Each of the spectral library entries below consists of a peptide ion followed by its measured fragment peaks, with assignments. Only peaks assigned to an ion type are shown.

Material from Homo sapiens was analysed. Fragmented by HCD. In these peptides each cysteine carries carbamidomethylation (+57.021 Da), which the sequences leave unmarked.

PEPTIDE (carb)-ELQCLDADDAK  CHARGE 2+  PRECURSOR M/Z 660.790
101.071|27.4 imm(Q)
102.055|82.5 imm(E)
129.102|58.9 y1-H2O
130.086|33.6 y1-NH3
133.043|22.0 imm(C(cam))
145.061|36.8 a1
147.113|32.8 y1
173.056|100.0 b1
201.124|56.7 y2-NH3
218.150|46.1 y2
258.146|18.5 a2
268.128|14.7 b2-H2O
286.139|18.0 b2
333.177|28.6 y3
389.152|22.6 int CLD
417.123|16.3 int DADD
448.204|18.0 y4
519.241|52.8 y5
634.269|58.2 y6
747.352|37.9 y7
907.382|83.5 y8
1018.414|28.1 y9-NH3
Match probability: 99%

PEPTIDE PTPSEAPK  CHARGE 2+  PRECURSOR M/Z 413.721
129.103|9.1 y1-H2O
130.087|2.6 y1-NH3
147.114|5.9 y1
169.098|1.1 int AP
171.114|70.8 a2
181.098|4.1 b2-H2O
185.094|11.9 int PS
199.109|36.0 b2
201.088|1.4 int EA
226.156|12.4 y2-H2O
244.167|40.3 y2
270.111|1.1 int SEA-H2O
288.122|6.5 int SEA
296.126|5.5 int PSE-H2O
314.137|8.8 int PSE
314.671|4.9 y6++
315.205|18.6 y3
385.175|29.2 int PSEA
426.236|1.5 y4-H2O
444.249|4.5 y4
482.229|2.7 int PSEAP
513.272|2.6 y5-H2O
531.282|14.0 y5
610.324|4.5 y6-H2O
628.335|100.0 y6
729.381|9.8 y7
Match probability: 99%